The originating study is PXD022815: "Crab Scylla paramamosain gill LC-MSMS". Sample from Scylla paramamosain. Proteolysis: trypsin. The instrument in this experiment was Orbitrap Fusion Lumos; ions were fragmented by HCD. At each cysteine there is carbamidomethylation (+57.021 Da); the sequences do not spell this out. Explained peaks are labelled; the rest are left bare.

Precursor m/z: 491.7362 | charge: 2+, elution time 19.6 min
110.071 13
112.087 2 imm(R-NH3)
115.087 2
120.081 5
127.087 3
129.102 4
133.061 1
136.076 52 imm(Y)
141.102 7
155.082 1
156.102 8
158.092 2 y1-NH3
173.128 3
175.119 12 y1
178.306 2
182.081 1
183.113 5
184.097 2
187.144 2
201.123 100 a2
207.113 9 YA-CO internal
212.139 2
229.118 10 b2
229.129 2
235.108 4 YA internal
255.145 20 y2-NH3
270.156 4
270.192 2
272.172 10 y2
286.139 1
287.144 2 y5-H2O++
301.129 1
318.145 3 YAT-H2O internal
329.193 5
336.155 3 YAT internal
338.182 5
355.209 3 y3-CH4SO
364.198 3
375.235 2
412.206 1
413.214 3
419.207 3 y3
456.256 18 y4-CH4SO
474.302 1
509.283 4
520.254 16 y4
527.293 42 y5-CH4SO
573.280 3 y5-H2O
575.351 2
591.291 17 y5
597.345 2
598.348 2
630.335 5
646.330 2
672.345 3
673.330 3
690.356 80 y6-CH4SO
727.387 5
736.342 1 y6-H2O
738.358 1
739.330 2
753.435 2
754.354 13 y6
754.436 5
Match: DIYATM[Oxidation]PR
Confidence: almost certain
Monoisotopic mass: 981.4590 Da | Explained intensity: 77% | Cleavages seen: 6 of 7 | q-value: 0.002 | Observed mass: 981.458 Da | Termini: one end was not made by the enzyme